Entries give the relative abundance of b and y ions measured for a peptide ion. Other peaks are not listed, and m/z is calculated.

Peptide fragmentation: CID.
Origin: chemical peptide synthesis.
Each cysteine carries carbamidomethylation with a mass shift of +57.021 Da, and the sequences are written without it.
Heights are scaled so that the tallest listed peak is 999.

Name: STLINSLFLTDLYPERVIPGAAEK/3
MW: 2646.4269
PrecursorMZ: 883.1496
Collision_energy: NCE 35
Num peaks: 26
302.171 30 b3+
415.255 50 b4+
529.298 20 b5+
572.304 80 y6+
583.830 450 y11++
616.330 30 b6+
665.362 290 y12++
685.388 20 y7+
721.904 110 y13++
729.414 50 b7+
779.417 200 y14++
784.456 20 y8+
829.941 350 y15++
940.557 10 y9+
960.017 899 y17++
989.567 30 b9+
1016.559 290 y18++
1038.572 30 b18++
1060.075 370 y19++
1090.614 20 b10+
1117.097 999 y20++
1166.653 60 y11+
1173.639 340 y21++
1230.181 110 y22++
1318.725 30 b12+
1481.789 30 b13+

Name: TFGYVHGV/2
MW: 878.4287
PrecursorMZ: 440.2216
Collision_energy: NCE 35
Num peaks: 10
249.123 330 b2+
306.145 30 b3+
312.167 20 y3+
381.682 40 b7++
389.698 70 y7++
411.235 70 y4+
469.208 30 b4+
574.298 30 y5+
631.320 999 y6+
778.388 20 y7+

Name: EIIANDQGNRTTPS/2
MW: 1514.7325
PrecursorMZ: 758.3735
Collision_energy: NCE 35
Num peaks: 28
304.150 40 y3+
356.218 20 b3+
405.198 10 y4+
427.255 20 b4+
541.298 30 b5+
545.250 10 y10++
556.278 60 b10++
561.299 60 y5+
580.768 50 y11++
606.802 30 b11++
637.310 150 y12++
656.325 60 b6+
657.326 170 b12++
675.342 30 y6+
693.852 10 y13++
705.852 150 b13++
732.363 130 y7+
784.384 20 b7+
841.405 10 b8+
860.422 70 y8+
955.448 40 b9+
975.449 80 y9+
1089.492 100 y10+
1111.549 80 b10+
1160.529 110 y11+
1212.597 100 b11+
1273.613 20 y12+
1313.644 999 b12+

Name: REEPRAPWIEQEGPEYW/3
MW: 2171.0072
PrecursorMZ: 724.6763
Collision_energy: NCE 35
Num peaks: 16
368.160 70 y2+
418.722 30 b7++
511.762 20 b8++
512.246 20 b4+
568.304 60 b9++
594.256 40 y4+
632.825 80 b10++
651.277 80 y5+
696.855 50 b11++
761.376 190 b12++
780.320 30 y6+
789.887 150 b13++
902.934 689 b15++
908.378 20 y7+
984.466 999 b16++
1037.421 20 y8+

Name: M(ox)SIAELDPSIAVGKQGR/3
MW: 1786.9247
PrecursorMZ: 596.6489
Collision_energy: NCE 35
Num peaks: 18
235.075 70 b2+
348.159 170 b3+
360.199 10 y3+
419.196 20 b4+
506.799 230 y10++
545.315 20 y5+
548.238 30 b5+
564.312 150 y11++
620.854 210 y12++
661.323 20 b6+
685.375 300 y13++
715.421 20 y7+
720.894 999 y14++
776.349 30 b7+
777.436 230 y15++
778.903 80 b15++
820.952 50 y16++
1012.590 10 y10+

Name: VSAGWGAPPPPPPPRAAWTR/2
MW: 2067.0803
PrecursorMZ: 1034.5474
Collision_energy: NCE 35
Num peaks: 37
315.166 28 b4+
462.246 28 y3+
533.283 28 y4+
558.267 28 b6+
574.820 153 y10++
604.320 111 y5+
623.346 375 y11++
629.304 69 b7+
671.873 278 y12++
720.399 999 y13++
726.357 28 b8+
755.917 153 y14++
768.410 14 b16++
784.428 139 y15++
823.410 69 b9+
857.474 14 y7+
877.468 111 y16++
896.968 28 b18++
905.979 69 y17++
920.462 125 b10+
941.497 153 y18++
947.492 28 b19++
954.527 83 y8+
985.013 55 y19++
1017.515 291 b11+
1051.580 55 y9+
1114.568 42 b12+
1148.632 111 y10+
1211.621 28 b13+
1245.685 180 y11+
1342.738 153 y12+
1439.791 222 y13+
1464.775 55 b15+
1535.812 42 b16+
1567.849 28 y15+
1792.928 14 b18+
1893.976 69 b19+

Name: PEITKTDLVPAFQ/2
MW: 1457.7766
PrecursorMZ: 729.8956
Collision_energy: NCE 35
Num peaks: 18
294.145 90 y2+
462.235 709 y4+
561.303 80 y5+
569.329 20 b5+
583.327 40 b11++
656.861 170 b12++
670.377 30 b6+
674.387 10 y6+
785.404 20 b7+
789.414 10 y7+
890.462 20 y8+
898.488 100 b8+
997.556 999 b9+
1018.557 10 y9+
1119.604 30 y10+
1165.646 60 b11+
1232.688 20 y11+
1312.715 60 b12+

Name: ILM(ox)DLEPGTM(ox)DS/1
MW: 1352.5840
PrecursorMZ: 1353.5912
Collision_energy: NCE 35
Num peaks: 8
623.234 999 y6+
731.364 40 b6+
752.277 50 y7+
885.439 10 b8+
986.486 50 b9+
1127.423 20 y10+
1133.522 90 b10+
1248.549 30 b11+

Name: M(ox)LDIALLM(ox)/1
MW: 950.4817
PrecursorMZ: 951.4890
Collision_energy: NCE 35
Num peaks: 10
279.137 20 y2+
376.154 50 b3+
392.221 50 y3+
463.258 100 y4+
489.238 70 b4+
560.275 230 b5+
576.343 50 y5+
673.359 639 b6+
691.370 30 y6+
786.443 999 b7+

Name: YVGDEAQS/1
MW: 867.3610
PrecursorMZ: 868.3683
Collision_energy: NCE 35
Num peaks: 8
434.188 20 y4+
435.187 90 b4+
549.215 10 y5+
564.230 200 b5+
606.237 150 y6+
635.267 360 b6+
705.305 20 y7+
763.326 999 b7+

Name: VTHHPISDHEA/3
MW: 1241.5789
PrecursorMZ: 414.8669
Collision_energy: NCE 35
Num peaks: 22
201.123 319 b2+
219.098 29 y2+
238.124 14 b4++
336.153 29 y6++
338.182 58 b3+
343.193 203 b6++
356.156 58 y3+
384.680 637 y7++
386.709 58 b7++
444.222 58 b8++
453.209 174 y8++
471.183 14 y4+
475.241 290 b4+
512.752 550 b9++
521.739 999 y9++
558.215 319 y5+
572.294 927 b5+
577.273 145 b10++
671.299 14 y6+
768.352 159 y7+
887.437 29 b8+
905.411 72 y8+

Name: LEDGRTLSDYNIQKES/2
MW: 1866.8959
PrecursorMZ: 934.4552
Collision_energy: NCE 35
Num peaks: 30
358.161 25 b3+
363.187 99 y3+
491.246 49 y4+
542.251 12 y9++
571.283 37 b5+
575.772 25 b10++
604.330 37 y5+
632.794 62 b11++
672.331 49 b6+
689.336 111 b12++
718.373 62 y6+
727.368 12 y12++
753.365 136 b13++
755.878 728 y13++
785.415 99 b7+
813.392 271 y14++
817.413 234 b14++
877.913 25 y15++
881.436 999 y7+
987.474 715 b9+
996.463 37 y8+
1083.495 49 y9+
1150.537 160 b10+
1196.579 12 y10+
1264.580 234 b11+
1297.627 25 y11+
1377.664 382 b12+
1505.723 419 b13+
1510.750 49 y13+
1633.818 25 b14+